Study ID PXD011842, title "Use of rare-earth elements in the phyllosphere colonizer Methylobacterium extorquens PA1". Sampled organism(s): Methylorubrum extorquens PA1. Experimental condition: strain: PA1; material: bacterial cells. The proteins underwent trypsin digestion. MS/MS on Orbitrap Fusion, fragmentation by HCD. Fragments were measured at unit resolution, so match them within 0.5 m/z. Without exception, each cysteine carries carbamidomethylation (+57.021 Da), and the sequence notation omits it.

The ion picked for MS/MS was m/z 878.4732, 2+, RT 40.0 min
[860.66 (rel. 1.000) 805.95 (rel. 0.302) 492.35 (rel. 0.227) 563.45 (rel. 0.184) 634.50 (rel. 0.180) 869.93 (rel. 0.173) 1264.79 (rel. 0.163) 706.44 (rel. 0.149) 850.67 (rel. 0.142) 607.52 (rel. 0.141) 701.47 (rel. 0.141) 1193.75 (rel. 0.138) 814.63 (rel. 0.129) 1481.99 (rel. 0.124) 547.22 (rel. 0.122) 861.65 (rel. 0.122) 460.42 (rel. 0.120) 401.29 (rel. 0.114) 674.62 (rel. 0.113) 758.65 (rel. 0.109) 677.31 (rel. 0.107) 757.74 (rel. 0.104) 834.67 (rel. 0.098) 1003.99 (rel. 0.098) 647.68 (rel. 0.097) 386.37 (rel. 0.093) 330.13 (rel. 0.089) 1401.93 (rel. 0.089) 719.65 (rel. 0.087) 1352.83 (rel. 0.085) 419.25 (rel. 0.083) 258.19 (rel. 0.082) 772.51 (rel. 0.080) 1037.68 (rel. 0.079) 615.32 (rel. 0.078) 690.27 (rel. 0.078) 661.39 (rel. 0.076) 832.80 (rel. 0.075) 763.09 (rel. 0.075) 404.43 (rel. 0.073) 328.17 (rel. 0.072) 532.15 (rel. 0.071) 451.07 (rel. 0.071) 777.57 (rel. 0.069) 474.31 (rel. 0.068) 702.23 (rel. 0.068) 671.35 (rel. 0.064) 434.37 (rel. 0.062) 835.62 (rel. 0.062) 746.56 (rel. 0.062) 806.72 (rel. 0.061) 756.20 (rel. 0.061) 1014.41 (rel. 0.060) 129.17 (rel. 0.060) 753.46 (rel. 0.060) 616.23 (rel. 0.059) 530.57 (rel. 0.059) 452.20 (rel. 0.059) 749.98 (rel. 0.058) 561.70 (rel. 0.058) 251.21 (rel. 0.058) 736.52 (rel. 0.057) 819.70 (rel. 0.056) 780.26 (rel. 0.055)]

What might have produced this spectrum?
#1 AGIIHAGVGKVSFDEQK, 0.99

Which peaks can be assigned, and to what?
{"b5": 492.35, "b6": 563.45, "y12": 1264.79, "y13 2+ or b8-H2O": 701.47, "y11": 1193.75, "y15 2+": 814.63, "b15": 1481.99, "y3-H2O": 386.37, "y13": 1401.93, "b8": 719.65, "b14": 1352.83, "y2-NH3": 258.19, "y9": 1037.68, "y3": 404.43, "b5-H2O": 474.31, "y6": 753.46, "y6-NH3": 736.52}

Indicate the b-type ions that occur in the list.
b5, b6, b8, b14 and b15.